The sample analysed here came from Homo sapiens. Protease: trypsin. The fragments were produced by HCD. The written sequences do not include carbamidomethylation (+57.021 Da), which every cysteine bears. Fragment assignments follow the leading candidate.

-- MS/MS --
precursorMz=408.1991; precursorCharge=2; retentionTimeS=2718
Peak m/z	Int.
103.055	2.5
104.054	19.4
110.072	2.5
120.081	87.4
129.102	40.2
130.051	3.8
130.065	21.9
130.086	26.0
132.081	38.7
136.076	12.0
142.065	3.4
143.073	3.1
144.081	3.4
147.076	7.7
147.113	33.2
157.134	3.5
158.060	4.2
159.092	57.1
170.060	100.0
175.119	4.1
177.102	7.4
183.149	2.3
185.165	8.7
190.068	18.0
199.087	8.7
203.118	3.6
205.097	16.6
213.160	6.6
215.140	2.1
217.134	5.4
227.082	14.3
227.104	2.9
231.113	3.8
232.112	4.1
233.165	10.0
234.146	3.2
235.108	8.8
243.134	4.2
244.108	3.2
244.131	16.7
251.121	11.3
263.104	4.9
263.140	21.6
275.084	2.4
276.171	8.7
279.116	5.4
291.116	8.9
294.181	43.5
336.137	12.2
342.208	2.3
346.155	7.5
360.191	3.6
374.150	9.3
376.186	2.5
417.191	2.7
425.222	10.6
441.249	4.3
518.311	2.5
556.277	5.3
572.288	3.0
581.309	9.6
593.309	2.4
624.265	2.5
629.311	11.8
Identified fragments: 147.113 is y1 +K | 294.181 is y2 +F | 425.222 is y3 +M | 572.288 is y4 +F | 629.311 is y5 +G | 244.108 is b2 +WG | 129.102 is y1-H2O | 130.086 is y1-NH3 | 276.171 is y2-H2O | 336.137 is int GFM | 104.054 is imm. M | 120.081 is imm. F | 159.092 is imm. W
What it could be:
* WGFMFK (confidence 0.99)
PTMs: none | Molecular formula: C42H54N8O7S | Theoretical neutral mass: 814.3836 Da | Matched intensity: 43% | Species: Homo sapiens | Residues the ladder does not order: none